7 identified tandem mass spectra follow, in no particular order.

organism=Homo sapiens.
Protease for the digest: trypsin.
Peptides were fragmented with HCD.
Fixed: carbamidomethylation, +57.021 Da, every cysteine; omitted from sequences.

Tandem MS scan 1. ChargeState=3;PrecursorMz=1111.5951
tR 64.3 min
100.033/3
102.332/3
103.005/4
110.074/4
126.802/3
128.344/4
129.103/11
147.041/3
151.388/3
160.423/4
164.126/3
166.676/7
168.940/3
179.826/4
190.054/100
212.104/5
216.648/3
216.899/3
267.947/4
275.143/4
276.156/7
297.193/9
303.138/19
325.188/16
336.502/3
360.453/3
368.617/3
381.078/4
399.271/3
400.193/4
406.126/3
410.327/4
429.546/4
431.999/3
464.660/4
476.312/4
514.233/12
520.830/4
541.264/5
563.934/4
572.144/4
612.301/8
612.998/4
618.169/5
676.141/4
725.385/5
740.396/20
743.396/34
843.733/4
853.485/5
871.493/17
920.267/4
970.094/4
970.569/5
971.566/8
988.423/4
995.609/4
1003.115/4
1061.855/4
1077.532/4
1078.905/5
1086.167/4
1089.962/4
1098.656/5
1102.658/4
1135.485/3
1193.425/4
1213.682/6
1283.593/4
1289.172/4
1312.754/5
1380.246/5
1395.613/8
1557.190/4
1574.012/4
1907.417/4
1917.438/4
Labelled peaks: 276.156 (y2 +EK), 743.396 (y6), 871.493 (y7 +K), 970.569 (y8 +V), 1098.656 (y9 +K), 1213.682 (y10 +D), 1312.754 (y11 +V), 190.054 (b1 +[Acetyl]-M[Oxidation]), 303.138 (b2 +I), 400.193 (b3 +P), 514.233 (b5 +GG), 129.103 (y1-H2O), 725.385 (y6-H2O), 853.485 (y7-H2O), 275.143 (a2), 212.104 (internal-PGG), 297.193 (internal-AKP), 325.188 (internal-IPGG), 541.264 (internal-PGGLSE)
ID: [Acetyl]-M[Oxidation]IPGGLSEAKPATPEIQEIVDKVKPQLEEK [0.90]
Theoretical neutral mass: 3331.7585 Da | Protein match: Cystatin-A (CSTA, P01040) | Taxon: Homo sapiens

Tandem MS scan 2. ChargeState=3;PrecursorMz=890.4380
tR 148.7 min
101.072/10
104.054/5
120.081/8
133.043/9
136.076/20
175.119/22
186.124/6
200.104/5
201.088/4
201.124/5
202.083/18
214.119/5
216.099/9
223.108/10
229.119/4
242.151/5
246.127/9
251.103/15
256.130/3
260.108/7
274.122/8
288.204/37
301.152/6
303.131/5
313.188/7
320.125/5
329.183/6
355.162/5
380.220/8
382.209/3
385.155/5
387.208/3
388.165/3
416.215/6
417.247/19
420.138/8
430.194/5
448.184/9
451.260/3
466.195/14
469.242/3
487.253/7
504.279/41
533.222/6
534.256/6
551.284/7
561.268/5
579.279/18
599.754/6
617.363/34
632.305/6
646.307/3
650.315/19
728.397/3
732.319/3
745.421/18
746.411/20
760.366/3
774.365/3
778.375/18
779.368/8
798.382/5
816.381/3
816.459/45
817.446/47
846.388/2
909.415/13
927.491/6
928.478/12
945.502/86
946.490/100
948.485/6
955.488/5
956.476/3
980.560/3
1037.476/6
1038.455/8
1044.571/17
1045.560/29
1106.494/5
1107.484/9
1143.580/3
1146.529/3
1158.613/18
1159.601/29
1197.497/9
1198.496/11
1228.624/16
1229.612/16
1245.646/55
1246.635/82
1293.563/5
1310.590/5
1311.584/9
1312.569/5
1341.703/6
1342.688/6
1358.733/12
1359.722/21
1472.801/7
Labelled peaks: 175.119 (y1 +R), 288.204 (y2 +I), 417.247 (y3 +E), 504.279 (y4 +S), 617.363 (y5 +L), 745.421 (y6 +Q), 816.459 (y7 +A), 945.502 (y8 +E), 1044.571 (y9 +V), 1159.601 (y10 +N[Deamidated]), 1246.635 (y11 +S), 1359.722 (y12 +I), 1472.801 (y13 +L), 251.103 (b2 +YS), 466.195 (b4 +SQ), 579.279 (b5 +L), 650.315 (b6 +A), 778.375 (b7 +Q), 909.415 (b8 +M), 1037.476 (b9 +Q), 1197.497 (b10 +C), 1310.590 (b11 +L), 487.253 (y4-NH3), 728.397 (y6-NH3), 927.491 (y8-H2O), 928.478 (y8-NH3), 1228.624 (y11-H2O), 1229.612 (y11-NH3), 1341.703 (y12-H2O), 1342.688 (y12-NH3), 320.125 (b3-H2O), 448.184 (b4-H2O), 561.268 (b5-H2O), 632.305 (b6-H2O), 760.366 (b7-H2O), 1293.563 (b11-NH3), 223.108 (a2), 551.284 (a5), 200.104 (internal-AQ), 201.088 (internal-EA), 201.124 (internal-IS), 216.099 (internal-SQ), 229.119 (internal-VE), 242.151 (internal-QL), 246.127 (internal-CL-CO), 260.108 (internal-QM), 274.122 (internal-CL), 303.131 (internal-SSQ), 313.188 (internal-QLA), 329.183 (internal-SQL), 387.208 (internal-CLI), 388.165 (internal-QMQ), 416.215 (internal-SSQL), 420.138 (internal-MQC), 533.222 (internal-MQCL), 101.072 (immonium Q), 104.054 (immonium M), 133.043 (immonium C(cam)), 136.076 (immonium Y), 1198.496 (b10 13C)
ID: YSSQLAQMQCLISN[Deamidated]VEAQLSEIR [0.95]
Theoretical neutral mass: 2668.2837 Da | Protein match: Keratin, type I cuticular Ha6 (KRT36, O76013) | Taxon: Homo sapiens

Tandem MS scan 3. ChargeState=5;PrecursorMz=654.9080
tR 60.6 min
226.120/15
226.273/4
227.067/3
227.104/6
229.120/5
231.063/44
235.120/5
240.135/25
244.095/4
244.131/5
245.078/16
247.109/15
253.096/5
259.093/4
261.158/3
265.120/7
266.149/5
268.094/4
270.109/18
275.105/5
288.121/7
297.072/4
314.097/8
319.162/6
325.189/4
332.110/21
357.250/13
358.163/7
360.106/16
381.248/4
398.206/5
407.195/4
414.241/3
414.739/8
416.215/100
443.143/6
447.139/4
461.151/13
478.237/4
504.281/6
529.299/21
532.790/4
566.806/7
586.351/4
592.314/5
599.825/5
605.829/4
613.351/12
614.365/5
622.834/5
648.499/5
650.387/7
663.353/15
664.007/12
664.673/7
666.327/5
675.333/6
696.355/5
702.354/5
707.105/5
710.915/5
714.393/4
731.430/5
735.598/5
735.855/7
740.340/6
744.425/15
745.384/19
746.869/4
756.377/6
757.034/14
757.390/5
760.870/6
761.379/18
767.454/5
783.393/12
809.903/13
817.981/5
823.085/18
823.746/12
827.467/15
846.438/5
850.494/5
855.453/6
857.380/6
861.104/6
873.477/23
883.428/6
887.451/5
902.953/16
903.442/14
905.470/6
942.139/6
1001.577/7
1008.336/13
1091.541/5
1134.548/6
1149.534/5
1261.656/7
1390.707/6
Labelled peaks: 319.162 (y3 +GDK), 416.215 (y4 +P), 529.299 (y5 +L), 744.425 (y7 +SK), 873.477 (y8 +E), 1001.577 (y9 +K), 566.806 (y10++ +M), 1261.656 (y11 +E), 1390.707 (y12 +E), 745.384 (y13++ +V), 809.903 (y14++ +E), 902.953 (y15++ +W), 664.007 (y17+++ +GK), 702.354 (y18+++ +D), 1134.548 (y19++ +Y), 823.085 (y21+++ +AK), 942.139 (y24+++ +DEI), 231.063 (b2 +DD), 332.110 (b3 +T), 447.139 (b4 +D), 244.131 (y2-H2O), 398.206 (y4-H2O), 855.453 (y8-H2O), 314.097 (b3-H2O), 227.067 (internal-DE-H2O), 229.120 (internal-EV), 245.078 (internal-DE), 259.093 (internal-EE), 270.109 (internal-PGD), 358.163 (internal-DEI), 360.106 (internal-DDE), 407.195 (internal-KYD), 461.151 (internal-TDDE)
ID: DDTDDEIAKYDGKWEVEEMKESKLPGDK [0.99]
Theoretical neutral mass: 3269.4922 Da | Protein match: Calnexin (CANX, P27824) | Taxon: Homo sapiens

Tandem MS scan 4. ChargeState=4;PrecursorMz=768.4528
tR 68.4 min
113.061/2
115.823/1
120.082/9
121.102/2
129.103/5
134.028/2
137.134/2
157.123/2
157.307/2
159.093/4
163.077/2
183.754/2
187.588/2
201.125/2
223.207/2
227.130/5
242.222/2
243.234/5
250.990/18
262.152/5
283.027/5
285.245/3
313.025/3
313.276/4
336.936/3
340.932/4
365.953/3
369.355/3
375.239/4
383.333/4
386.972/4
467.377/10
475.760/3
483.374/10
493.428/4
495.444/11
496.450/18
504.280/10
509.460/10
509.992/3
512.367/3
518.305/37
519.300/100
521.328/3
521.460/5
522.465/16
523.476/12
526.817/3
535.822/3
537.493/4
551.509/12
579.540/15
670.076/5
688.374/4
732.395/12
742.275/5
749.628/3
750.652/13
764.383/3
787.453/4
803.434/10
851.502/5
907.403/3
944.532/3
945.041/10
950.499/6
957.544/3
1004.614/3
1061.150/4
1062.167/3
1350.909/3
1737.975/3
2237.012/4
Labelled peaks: 262.152 (y2 +SR), 375.239 (y3 +L), 504.280 (y4 +E), 732.395 (y6 +DI), 803.434 (y7 +A), 950.499 (y8 +F), 475.760 (y8++), 851.502 (y15++), 944.532 (y16++ +W), 688.374 (b6), 787.453 (b7 +V), 957.544 (b9 +LG), 535.822 (b10++ +L), 1004.614 (b18++), 670.076 (b18+++), 1061.150 (b19++ +L), 526.817 (b10-H2O++), 120.082 (immonium F), 159.093 (immonium W)
ID: EGKPYLVLGLLWQVIKIGLFADIELSR [0.90]
Theoretical neutral mass: 3069.7631 Da | Protein match: Plastin-2 (LCP1, P13796) | Taxon: Homo sapiens

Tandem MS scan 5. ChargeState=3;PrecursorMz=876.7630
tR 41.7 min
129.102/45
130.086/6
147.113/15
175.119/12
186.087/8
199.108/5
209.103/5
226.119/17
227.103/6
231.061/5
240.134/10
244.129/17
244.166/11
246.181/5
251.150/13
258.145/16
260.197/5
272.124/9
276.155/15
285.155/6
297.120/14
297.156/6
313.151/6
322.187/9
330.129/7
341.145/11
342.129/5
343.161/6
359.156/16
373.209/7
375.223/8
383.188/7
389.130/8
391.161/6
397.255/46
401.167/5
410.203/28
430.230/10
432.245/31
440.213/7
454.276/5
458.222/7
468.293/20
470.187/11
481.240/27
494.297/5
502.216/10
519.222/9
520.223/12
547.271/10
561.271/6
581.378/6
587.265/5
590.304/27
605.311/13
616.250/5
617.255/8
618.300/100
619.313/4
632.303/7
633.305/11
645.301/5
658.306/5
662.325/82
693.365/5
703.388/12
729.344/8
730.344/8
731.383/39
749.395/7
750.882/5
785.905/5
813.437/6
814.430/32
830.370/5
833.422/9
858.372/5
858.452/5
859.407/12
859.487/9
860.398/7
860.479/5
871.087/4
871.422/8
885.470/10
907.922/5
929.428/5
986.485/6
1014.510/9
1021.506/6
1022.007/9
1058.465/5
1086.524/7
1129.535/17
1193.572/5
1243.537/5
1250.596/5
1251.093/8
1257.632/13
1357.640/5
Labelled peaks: 147.113 (y1 +K), 276.155 (y2 +E), 375.223 (y3 +V), 432.245 (y4 +G), 547.271 (y5 +D), 814.430 (y8 +PVA), 885.470 (y9 +A), 1014.510 (y10 +E), 1129.535 (y11 +D), 1257.632 (y12 +K), 693.365 (y13++ +K), 785.905 (y15++ +AN), 1021.506 (y20++), 1250.596 (y24++), 244.129 (b2 +KD), 359.156 (b3 +D), 458.222 (b4 +V), 587.265 (b5 +Q[Deamidated]), 658.306 (b6 +A), 729.344 (b7 +A), 858.372 (b8 +E), 929.428 (b9 +A), 1058.465 (b10 +E), 1243.537 (b12 +AN), 907.922 (b17++), 129.102 (y1-H2O), 130.086 (y1-NH3), 258.145 (y2-H2O), 226.119 (b2-H2O), 227.103 (b2-NH3), 341.145 (b3-H2O), 342.129 (b3-NH3), 440.213 (b4-H2O), 430.230 (a4), 871.087 (precursor-NH3+++), 272.124 (internal-Q[Deamidated]AA), 330.129 (internal-DDV), 343.161 (internal-AAEA), 401.167 (internal-Q[Deamidated]AAE), 871.422 (precursor-NH3+++ 13C), 1022.007 (y20++ 13C), 1251.093 (y24++ 13C)
ID: KDDVQ[Deamidated]AAEAEANKKDEAPVADGVEK [0.99]
Theoretical neutral mass: 2627.2562 Da | Protein match: Neuromodulin (GAP43, P17677) | Taxon: Homo sapiens

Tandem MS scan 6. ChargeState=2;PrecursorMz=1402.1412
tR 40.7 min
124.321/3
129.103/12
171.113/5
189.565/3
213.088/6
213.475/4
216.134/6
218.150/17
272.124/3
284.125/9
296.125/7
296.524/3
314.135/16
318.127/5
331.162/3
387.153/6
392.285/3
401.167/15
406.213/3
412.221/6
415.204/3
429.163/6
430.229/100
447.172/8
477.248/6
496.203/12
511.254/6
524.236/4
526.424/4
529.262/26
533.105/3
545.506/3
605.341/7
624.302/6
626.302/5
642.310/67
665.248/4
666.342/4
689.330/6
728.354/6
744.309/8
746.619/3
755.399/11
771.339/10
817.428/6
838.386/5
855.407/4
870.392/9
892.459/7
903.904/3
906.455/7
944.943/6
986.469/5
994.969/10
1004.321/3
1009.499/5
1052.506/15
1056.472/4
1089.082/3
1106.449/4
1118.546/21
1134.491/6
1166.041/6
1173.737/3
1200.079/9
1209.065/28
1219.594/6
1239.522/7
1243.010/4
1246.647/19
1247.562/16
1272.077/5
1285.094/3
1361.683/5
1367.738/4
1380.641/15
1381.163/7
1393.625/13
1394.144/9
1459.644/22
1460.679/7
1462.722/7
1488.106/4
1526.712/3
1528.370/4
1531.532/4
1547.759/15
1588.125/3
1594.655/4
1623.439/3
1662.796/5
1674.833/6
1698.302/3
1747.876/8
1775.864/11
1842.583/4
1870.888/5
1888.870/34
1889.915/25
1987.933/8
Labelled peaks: 218.150 (y2 +AK), 430.229 (y4 +PD), 642.310 (y6 +PD), 755.399 (y7 +I), 892.459 (y8 +H), 1118.546 (y10 +PE), 1246.647 (y11 +K), 1361.683 (y12 +D), 1547.759 (y13 +W), 1662.796 (y14 +D), 1888.870 (y16 +PE), 944.943 (y16++), 1052.506 (y18++ +SK), 1209.065 (y21++ +PTD), 272.124 (b2 +[Carbamyl]-ID), 387.153 (b3 +D), 412.221 (y4-H2O), 624.302 (y6-H2O), 1870.888 (y16-H2O), 1200.079 (y21-H2O++), 1239.522 (b11-NH3), 129.103 (a1), 1393.625 (precursor-NH3++), 213.088 (internal-DP), 216.134 (internal-SK), 284.125 (internal-PDA), 296.125 (internal-DPT-H2O), 314.135 (internal-DPT), 331.162 (internal-DSK), 401.167 (internal-PTDS), 429.163 (internal-DDPT), 477.248 (internal-PEHI), 496.203 (internal-PDPDA), 529.262 (internal-PTDSK), 689.330 (internal-PEHIPD)
ID: [Carbamyl]-IDDPTDSKPEDWDKPEHIPDPDAK [0.99]
Theoretical neutral mass: 2802.2620 Da | Protein match: Calreticulin (CALR, P27797) | Taxon: Homo sapiens

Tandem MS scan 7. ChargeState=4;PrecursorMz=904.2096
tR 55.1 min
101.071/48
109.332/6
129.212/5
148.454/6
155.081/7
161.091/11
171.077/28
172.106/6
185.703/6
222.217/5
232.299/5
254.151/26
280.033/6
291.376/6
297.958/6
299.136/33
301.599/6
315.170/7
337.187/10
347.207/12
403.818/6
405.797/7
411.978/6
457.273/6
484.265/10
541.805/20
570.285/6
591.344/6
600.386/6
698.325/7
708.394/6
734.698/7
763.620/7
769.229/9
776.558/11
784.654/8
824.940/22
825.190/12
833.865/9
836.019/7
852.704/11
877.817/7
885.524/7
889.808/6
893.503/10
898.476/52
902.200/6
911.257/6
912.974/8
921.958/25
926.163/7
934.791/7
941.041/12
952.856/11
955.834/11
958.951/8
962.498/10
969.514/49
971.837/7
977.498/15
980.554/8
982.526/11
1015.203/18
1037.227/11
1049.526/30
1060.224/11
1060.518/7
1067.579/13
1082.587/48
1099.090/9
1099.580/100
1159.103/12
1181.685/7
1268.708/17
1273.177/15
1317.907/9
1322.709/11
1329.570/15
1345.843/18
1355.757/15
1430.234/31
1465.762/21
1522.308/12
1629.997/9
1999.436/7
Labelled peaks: 347.207 (y3 +ATR), 484.265 (y4 +H), 898.476 (y8), 1082.587 (y10 +LA), 541.805 (y10++), 1181.685 (y11 +V), 591.344 (y11++), 1268.708 (y12 +S), 1355.757 (y13 +S), 1159.103 (y21++), 1273.177 (y23++ +LD), 1430.234 (y26++ +SQV), 1465.762 (y27++ +A), 977.498 (y27+++), 1522.308 (y28++ +I), 1015.203 (y28+++), 1099.580 (y31+++ +PGV), 824.940 (y31++++), 570.285 (b6), 969.514 (b10), 1322.709 (b25++), 171.077 (b2-H2O), 299.136 (b3-H2O), 161.091 (a2), 155.081 (internal-PG), 254.151 (internal-PGV), 315.170 (internal-SQV), 101.071 (immonium Q), 825.190 (y31++++ 13C)
ID: STQPGVIASQVLDLRDDEFSVSSVLASDVIHATR as its M+1 isotope [0.90]
Theoretical neutral mass: 3611.8431 Da | Protein match: Serine/threonine-protein kinase MRCK beta (CDC42BPB, Q9Y5S2) | Taxon: Homo sapiens